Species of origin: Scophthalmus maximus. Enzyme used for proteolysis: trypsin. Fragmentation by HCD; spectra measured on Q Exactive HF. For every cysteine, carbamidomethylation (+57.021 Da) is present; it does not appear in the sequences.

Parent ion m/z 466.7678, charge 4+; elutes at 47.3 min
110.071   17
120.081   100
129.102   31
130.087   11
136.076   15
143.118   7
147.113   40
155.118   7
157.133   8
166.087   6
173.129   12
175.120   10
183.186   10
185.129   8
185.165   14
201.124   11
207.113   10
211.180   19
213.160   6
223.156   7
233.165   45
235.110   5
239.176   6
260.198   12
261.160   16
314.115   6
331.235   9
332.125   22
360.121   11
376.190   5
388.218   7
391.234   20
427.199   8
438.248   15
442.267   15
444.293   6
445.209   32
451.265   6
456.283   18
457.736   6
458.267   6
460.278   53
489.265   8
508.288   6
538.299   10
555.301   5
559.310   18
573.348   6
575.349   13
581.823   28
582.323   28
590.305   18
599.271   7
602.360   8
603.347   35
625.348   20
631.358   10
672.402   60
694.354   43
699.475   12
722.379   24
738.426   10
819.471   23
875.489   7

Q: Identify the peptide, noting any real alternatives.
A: KVDLFVSTVHLPHPFK
Certainty: 99%

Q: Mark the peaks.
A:
mz,ion
120.081,imm F
147.113,y1+
603.347,b5+
129.102,y1-H2O+
582.323,y10++ M+1
581.823,y10++
625.348,y5+
391.234,y3+
456.283,b4+
110.071,imm H
438.248,y7++
130.087,y1-NH3+
738.426,y6+
538.299,y9++
631.358,y11++
875.489,y7+
388.218,y10+++
451.265,internal TVHL
555.301,b10-NH3++
376.190,internal DLF